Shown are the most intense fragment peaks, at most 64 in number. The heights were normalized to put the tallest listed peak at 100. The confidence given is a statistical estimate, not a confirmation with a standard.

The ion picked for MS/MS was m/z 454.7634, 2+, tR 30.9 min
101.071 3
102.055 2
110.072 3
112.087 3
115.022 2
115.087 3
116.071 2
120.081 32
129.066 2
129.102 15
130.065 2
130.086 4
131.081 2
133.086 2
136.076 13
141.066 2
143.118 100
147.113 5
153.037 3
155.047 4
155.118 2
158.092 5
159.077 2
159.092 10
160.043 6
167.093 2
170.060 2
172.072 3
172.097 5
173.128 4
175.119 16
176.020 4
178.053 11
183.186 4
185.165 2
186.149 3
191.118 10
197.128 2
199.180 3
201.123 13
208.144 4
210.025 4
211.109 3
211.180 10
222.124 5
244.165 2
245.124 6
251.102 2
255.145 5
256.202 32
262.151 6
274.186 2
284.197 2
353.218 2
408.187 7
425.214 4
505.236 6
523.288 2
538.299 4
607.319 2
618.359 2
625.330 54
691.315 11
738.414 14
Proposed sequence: (+57.02)-LISIYSR (0.85)
Mods: carbamidomethylation on the N-terminus | Formula: C41H69N11O12 | Monoisotopic mass: 907.5127 Da | Mass error: -0.5 ppm | Explained intensity: 57% | Bond coverage: 6 of 6 | Residues the ladder does not order: none
Assigned peaks: a1 143.118, y5 625.330, a2 256.202, y1 175.119, y6 738.414, immonium Y 136.076, internal-IS 201.123, y3-NH3 408.187, y2 262.151, y2-NH3 245.124, y1-NH3 158.092, y3 425.214, internal-IS-CO 173.128, y4 538.299, immonium R-NH3 112.087, internal-YS 251.102, y5-H2O 607.319, b2 284.197, b3-H2O 353.218

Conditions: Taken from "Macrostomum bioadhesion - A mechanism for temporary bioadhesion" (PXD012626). Organism of origin: Macrostomum lignano. Conditions of this sample: strain: DV1; material: adhesive footprints. Enzymatic digestion was performed using trypsin. Fragment spectra were generated by HCD and measured on Q Exactive.